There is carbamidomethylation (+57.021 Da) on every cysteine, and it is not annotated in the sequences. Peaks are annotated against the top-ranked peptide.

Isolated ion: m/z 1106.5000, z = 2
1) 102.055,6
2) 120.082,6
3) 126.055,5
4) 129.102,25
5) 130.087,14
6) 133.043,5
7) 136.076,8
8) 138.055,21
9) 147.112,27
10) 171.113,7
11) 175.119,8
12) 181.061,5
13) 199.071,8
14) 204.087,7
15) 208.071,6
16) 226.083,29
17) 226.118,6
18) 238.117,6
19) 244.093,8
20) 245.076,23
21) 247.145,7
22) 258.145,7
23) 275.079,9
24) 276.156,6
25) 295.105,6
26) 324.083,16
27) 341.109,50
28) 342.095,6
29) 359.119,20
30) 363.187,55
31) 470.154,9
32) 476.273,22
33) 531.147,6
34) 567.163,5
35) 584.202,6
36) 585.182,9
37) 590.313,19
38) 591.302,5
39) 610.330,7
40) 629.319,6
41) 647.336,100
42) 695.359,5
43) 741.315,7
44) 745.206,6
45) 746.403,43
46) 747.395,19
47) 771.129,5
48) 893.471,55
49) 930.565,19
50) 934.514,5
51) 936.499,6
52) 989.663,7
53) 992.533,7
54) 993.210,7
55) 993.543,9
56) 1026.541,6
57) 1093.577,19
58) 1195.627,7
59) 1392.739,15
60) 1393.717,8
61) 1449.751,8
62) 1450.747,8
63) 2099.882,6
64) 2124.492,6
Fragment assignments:
- y(1) +K, 147.112
- y(2) +E, 276.156
- y(3) +S, 363.187
- y(4) +I, 476.273
- y(5) +N, 590.313
- y(6) +G, 647.336
- y(7) +V, 746.403
- y(8) +F, 893.471
- y(9) +V, 992.533
- y(10) +T, 1093.577
- y(13) +PTT, 1392.739
- y(14) +G, 1449.751
- b(2) +EN, 244.093
- b(3) +D, 359.119
- y(1)-18, 129.102
- y(1)-17, 130.087
- y(2)-18, 258.145
- y(6)-18, 629.319
- b(2)-18, 226.083
- b(3)-18, 341.109
- b(3)-17, 342.095
- b(4)-18, 470.154
- b(5)-18, 584.202
- b(5)-17, 585.182
- b(6)-17, 745.206
- a(1), 102.055
- DE internal, 245.076
- VF internal, 247.145
- NC internal, 275.079
- imm. F, 120.082
- imm. C(cam), 133.043
- y(9) M+1, 993.543
- y(14) M+1, 1450.747
Assignment: ENDENCGPTTTVFVGNISEK picked at isotope +1
Conf.: 90%
Modifications: only the fixed ones
Molecular formula: C91H143N25O37S
Theoretical neutral mass: 2209.9797 Da
Matched intensity: 72%
Backbone bonds with an ion: 14 of 19
Source protein: RNA-binding protein 25 (RBM25, P49756)
Protein positions: 78-97
Organism: Homo sapiens
Neutral mass: 2210.985 Da (M+1 peak)
Stretches of unproven order: E1-N2, E4-C6, P8-T10

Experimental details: This sample is of Homo sapiens origin. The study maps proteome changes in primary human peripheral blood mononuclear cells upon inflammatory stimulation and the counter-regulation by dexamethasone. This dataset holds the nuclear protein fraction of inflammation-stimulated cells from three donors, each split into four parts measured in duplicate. Conditions of this sample: material: peripheral blood mononuclear cells; treatment: inflammatory stimulation; extract: nuclear proteins; method: Q Exactive LC-MS/MS. The protease here was trypsin. Fragmentation method: HCD.